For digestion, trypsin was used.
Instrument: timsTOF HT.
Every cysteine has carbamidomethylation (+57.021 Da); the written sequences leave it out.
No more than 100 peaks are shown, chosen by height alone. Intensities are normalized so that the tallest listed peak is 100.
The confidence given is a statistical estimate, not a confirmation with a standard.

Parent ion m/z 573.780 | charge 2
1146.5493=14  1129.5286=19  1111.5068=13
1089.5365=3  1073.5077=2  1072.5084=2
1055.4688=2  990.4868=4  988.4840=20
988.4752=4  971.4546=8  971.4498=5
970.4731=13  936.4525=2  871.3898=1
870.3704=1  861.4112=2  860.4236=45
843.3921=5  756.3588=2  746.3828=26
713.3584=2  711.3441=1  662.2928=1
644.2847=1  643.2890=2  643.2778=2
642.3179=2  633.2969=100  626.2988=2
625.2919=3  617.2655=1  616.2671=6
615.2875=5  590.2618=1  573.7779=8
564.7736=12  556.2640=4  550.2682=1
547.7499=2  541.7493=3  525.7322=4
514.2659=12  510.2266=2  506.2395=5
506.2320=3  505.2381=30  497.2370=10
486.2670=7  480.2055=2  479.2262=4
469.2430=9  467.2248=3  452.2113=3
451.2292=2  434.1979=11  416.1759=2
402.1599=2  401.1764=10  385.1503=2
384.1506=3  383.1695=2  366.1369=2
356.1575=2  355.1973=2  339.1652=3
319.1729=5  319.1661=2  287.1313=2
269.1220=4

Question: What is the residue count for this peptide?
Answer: 11 residues in total.

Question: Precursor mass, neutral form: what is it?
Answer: 1145.545 Da, found by subtracting 1.00728 from the m/z and multiplying the difference by 2.

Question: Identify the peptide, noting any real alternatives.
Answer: GTQNIQADGSR [almost certain]

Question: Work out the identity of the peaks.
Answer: 269.1220 b(3)-H2O; 287.1313 b(3); 319.1729 y(3); 383.1695 b(4)-H2O; 384.1506 b(4)-NH3; 385.1503 b(4)-NH3 iso1; 401.1764 b(4); 434.1979 y(4); 486.2670 a(5); 497.2370 b(5)-NH3; 505.2381 y(5); 506.2395 y(5) iso1; 514.2659 b(5); 564.7736 prec-H2O 2+; 573.7779 prec 2+; 615.2875 y(6)-H2O; 616.2671 y(6)-NH3; 617.2655 y(6)-NH3 iso1; 625.2919 b(6)-NH3; 626.2988 b(6)-NH3 iso1; 633.2969 y(6); 642.3179 b(6); 713.3584 b(7); 746.3828 y(7); 843.3921 y(8)-NH3; 860.4236 y(8); 970.4731 y(9)-H2O; 971.4546 y(9)-NH3; 988.4840 y(9); 1072.5084 y(10)-NH3; 1073.5077 y(10)-NH3 iso1; 1089.5365 y(10); 1146.5493 prec

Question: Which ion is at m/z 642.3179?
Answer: m/z 642.3179: b(6), the first 6 residues (GTQNIQ), charge 1+.

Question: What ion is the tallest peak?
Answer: That peak, m/z 633.2969, is y(6): the last 6 residues (QADGSR), charge 1+.

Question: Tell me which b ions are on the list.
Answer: b3, b4, b5, b6 and b7.

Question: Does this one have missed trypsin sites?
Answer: None were missed.